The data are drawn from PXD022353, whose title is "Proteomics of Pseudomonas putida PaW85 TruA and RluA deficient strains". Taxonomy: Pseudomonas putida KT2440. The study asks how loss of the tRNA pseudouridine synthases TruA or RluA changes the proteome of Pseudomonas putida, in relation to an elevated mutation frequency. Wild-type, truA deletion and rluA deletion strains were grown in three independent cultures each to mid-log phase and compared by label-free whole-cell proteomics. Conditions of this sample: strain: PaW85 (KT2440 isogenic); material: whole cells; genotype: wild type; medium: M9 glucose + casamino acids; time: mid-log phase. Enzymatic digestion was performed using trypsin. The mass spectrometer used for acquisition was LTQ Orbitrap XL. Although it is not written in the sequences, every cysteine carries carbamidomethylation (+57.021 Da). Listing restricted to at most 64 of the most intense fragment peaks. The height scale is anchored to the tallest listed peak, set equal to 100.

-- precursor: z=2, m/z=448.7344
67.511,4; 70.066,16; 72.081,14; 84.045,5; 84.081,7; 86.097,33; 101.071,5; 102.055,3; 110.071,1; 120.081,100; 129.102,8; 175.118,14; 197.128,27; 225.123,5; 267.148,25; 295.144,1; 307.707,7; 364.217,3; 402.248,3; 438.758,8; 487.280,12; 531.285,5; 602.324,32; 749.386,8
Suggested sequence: FFANLER
ID confidence: 98%
Could also be: none found
Explained intensity: 66% | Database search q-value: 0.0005 | From protein: Type IV / VI secretion system DotU domain-containing protein (PP_3092, Q88IA7) | Residues: 53-59 | Species: Pseudomonas putida | Observed mass: 895.454 Da | Residues the ladder does not order: N4-E6
What each peak is:
ion	m/z
E-H2O immonium	84.045
L/I immonium	86.097
E immonium	102.055
F immonium	120.081
y(1)	175.118
a(2)	267.148
b(2)	295.144
y(4)	531.285
y(5)	602.324
y(6)	749.386